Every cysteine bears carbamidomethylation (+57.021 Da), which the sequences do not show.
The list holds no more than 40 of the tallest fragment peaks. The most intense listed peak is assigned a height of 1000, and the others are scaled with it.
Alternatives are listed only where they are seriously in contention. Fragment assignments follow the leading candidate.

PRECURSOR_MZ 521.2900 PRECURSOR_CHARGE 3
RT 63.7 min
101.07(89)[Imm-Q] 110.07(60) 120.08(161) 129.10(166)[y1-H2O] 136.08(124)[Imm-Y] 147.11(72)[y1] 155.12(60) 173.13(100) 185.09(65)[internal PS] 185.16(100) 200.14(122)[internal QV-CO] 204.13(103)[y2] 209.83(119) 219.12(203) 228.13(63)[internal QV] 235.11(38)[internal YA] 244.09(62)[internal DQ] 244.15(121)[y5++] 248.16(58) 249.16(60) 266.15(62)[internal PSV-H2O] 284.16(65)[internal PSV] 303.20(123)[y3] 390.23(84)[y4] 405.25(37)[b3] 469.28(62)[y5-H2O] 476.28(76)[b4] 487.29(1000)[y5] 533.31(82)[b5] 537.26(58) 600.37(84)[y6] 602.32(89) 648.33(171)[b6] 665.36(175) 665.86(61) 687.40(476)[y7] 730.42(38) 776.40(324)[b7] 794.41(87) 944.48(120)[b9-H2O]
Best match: KLYAGDQVSIPSVGK (99%)
Modified residues: none
Formula: C70H116N18O22
Calculated mass: 1560.8512 Da
Explained intensity: 73%
From protein: RNA-binding protein (BSQ49_00020, A0A3Q8CRV4)
Order not shown by the fragments: K1-Y3

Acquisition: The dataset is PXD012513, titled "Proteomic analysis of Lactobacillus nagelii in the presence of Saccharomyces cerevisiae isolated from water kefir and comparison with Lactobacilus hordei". Recorded for this sample: organism: Liquorilactobacillus hordei; strain: TMW 1.1822; material: whole culture cells; treatment: none (single culture); time: 10 hour; medium: water kefir medium. Protease used: trypsin. Precursors were fragmented using HCD; instrument: Q Exactive HF.